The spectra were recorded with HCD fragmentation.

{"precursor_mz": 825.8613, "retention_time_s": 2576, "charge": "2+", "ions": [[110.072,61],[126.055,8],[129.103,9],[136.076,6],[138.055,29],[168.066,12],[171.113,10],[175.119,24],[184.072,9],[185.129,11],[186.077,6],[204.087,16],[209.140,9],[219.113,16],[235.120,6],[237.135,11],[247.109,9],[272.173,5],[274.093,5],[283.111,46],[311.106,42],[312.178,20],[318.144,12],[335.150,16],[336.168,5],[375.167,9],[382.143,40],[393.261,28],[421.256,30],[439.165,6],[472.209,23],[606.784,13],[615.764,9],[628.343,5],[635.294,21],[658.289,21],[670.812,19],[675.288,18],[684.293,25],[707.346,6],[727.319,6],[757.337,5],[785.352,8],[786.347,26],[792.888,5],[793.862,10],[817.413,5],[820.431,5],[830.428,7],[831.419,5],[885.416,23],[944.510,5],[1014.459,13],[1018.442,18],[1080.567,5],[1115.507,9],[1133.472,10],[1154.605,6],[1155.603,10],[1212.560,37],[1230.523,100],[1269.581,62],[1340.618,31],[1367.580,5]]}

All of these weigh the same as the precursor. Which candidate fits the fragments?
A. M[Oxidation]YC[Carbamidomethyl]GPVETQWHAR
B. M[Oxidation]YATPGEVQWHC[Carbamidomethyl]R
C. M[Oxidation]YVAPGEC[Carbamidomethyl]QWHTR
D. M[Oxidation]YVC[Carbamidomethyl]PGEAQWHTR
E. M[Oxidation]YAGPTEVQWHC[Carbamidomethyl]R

It's E: M[Oxidation]YAGPTEVQWHC[Carbamidomethyl]R.

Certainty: 99%
Fragment assignments:
imm H 110.072
imm Y 136.076
y(1) 175.119
b(2)-CH4SO 247.109
a(2) 283.111
b(2) 311.106
b(3)-CH4SO 318.144
y(2) 335.150
b(4)-CH4SO 375.167
b(3) 382.143
b(4) 439.165
y(3) 472.209
y(9)++ 606.784
y(10)++ 635.294
y(4) 658.289
y(11)++ 670.812
y(5) 786.347
parent-CH4SO++ 793.862
y(6) 885.416
y(7) 1014.459
y(8) 1115.507
y(9) 1212.560
y(10) 1269.581
y(11) 1340.618